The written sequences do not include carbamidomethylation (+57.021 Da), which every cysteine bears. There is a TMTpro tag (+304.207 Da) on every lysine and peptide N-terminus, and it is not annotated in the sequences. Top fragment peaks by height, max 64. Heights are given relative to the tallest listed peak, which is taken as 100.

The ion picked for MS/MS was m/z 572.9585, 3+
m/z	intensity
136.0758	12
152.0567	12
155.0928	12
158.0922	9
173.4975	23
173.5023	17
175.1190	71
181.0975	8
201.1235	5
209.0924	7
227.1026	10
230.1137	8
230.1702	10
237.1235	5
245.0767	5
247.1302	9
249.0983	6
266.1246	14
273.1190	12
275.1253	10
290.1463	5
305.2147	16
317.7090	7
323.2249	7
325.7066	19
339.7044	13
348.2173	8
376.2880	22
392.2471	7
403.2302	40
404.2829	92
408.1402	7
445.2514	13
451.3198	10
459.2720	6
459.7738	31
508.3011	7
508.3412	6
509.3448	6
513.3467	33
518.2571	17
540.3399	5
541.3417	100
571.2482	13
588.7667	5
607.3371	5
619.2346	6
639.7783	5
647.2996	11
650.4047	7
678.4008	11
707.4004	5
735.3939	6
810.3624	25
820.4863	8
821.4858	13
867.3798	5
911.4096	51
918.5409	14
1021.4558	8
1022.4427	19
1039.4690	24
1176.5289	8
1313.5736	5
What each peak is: 175.1190 y1, 290.1463 y2, 403.2302 y3, 518.2571 y4, 647.2996 y5, 810.3624 y6, 911.4096 y7, 1039.4690 y8, 1176.5289 y9, 588.7667 y9^2+, 404.2829 b1, 541.3417 b2, 678.4008 b3, 339.7044 b3^2+, 158.0922 y1-NH3, 273.1190 y2-NH3, 1021.4558 y8-H2O, 1022.4427 y8-NH3, 445.2514 b5-H2O^2+, 376.2880 a1, 513.3467 a2, 650.4047 a3, 230.1137 QT internal, 245.0767 ED internal, 247.1302 HH-CO internal, 266.1246 HQ internal, 275.1253 HH internal, 408.1402 YED internal, 136.0758 Y immonium, 305.2147 cleaved tag
Peptide call: VHHQTYEDIDR
Estimated probability: 99%
Chemical formula: C68[13C]7H114N20[15N]2O24
Precursor mass error: -0.9 ppm
Intensity explained: 68%
Taxon: Rattus norvegicus
Precursor neutral mass: 1715.854 Da

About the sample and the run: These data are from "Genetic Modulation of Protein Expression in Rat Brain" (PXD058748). The sample was sourced from Rattus norvegicus. Conditions of this sample: material: whole brain. Protein cleavage by trypsin. Acquisition details: instrument Orbitrap Fusion, fragmentation HCD.